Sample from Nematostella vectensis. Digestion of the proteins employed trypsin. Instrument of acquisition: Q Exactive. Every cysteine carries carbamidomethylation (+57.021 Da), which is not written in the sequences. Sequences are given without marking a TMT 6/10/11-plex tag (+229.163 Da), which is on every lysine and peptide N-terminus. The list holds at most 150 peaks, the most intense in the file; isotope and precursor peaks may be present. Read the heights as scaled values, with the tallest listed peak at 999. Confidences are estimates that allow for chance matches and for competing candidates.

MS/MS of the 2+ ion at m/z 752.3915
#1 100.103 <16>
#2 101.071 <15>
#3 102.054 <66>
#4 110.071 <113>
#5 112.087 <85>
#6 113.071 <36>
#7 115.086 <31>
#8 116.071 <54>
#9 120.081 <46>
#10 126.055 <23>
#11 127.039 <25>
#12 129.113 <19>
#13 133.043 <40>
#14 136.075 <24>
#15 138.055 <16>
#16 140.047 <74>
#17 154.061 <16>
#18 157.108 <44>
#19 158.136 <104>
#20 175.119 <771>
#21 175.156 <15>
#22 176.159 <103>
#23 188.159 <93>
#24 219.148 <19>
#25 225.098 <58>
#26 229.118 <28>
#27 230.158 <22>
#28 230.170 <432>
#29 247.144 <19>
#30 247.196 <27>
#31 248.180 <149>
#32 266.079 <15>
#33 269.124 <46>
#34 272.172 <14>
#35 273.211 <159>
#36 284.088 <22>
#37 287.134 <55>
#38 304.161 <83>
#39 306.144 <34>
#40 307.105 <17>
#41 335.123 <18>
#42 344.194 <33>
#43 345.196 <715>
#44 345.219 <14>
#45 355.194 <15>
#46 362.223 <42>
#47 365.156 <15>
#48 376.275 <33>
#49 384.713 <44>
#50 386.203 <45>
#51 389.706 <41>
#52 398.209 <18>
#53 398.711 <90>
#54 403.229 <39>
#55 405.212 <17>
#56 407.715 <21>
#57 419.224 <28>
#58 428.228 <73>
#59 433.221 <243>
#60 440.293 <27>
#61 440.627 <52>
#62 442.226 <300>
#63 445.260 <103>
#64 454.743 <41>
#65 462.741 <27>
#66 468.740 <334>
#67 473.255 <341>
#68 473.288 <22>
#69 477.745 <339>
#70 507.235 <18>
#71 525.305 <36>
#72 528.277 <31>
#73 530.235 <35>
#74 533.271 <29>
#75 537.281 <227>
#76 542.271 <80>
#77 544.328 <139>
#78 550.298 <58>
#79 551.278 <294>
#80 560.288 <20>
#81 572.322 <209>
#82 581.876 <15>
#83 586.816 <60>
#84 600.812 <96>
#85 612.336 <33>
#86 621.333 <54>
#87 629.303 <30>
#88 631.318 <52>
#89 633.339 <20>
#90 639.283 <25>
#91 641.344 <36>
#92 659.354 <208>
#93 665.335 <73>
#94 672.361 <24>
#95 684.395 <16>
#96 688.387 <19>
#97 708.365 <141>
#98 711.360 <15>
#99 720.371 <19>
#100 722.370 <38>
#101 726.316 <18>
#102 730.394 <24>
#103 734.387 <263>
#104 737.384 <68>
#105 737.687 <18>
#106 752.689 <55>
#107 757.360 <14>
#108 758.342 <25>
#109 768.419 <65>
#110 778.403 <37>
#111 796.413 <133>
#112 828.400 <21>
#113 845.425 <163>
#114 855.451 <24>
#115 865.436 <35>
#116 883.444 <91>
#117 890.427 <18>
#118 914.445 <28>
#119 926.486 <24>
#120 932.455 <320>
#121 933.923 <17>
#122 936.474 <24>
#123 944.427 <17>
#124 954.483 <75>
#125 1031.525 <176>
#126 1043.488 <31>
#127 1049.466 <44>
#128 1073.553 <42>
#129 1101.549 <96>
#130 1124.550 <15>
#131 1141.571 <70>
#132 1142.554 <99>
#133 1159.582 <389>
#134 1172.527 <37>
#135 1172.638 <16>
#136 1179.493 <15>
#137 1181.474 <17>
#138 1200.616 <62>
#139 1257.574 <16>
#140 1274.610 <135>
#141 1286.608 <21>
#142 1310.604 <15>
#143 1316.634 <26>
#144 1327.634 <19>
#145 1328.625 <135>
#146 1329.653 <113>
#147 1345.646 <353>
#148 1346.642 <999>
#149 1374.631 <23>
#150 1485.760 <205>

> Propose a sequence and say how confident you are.
* DQVSHSAFVER (confidence 99%)

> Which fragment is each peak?
101.071,Imm-Q
102.054,Imm-E
110.071,Imm-H
112.087,Imm-R-NH3
120.081,Imm-F
129.113,Imm-R
157.108,y1-H2O
175.119,y1
219.148,internal-FV-CO
225.098,internal-SH
229.118,internal-VE
230.170,intact tag
247.144,internal-FV
287.134,y2-NH3
304.161,y2
306.144,internal-SAF
345.196,b1
386.203,y3-NH3
389.706,b5-H2O^2
398.711,b5^2
403.229,y3
405.212,internal-SAFV
433.221,b6-H2O^2
442.226,b6^2
445.260,a2
468.740,b7-H2O^2
473.255,b2
477.745,b7^2
533.271,y4-NH3
542.271,b8-H2O^2
544.328,a3
550.298,y4
551.278,b8^2
572.322,b3
600.812,b9^2
621.333,y5
641.344,b4-H2O
659.354,b4
665.335,b10^2
708.365,y6
768.419,a5
778.403,b5-H2O
796.413,b5
828.400,y7-NH3
845.425,y7
855.451,a6
865.436,b6-H2O
883.444,b6
914.445,y8-H2O
926.486,a7
932.455,y8
936.474,b7-H2O
954.483,b7
1031.525,y9
1073.553,a8
1101.549,b8
1141.571,y10-H2O
1142.554,y10-NH3
1159.582,y10
1200.616,b9
1329.653,b10

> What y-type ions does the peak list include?
y1, y2, y3, y4, y5, y6, y7, y8, y9 and y10.

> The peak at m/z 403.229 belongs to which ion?
The ion y3 accounts for m/z 403.229: the last 3 residues (VER), charge 1+.

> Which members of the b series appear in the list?
b1, b2, b3, b4, b5, b6, b7, b8, b9 and b10.

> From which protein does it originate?
Histidine kinase/HSP90-like ATPase domain-containing protein (NEMVEDRAFT_v1g178640, A7RJ66), residues 494 to 504 (other genes whose proteins hold it: 1).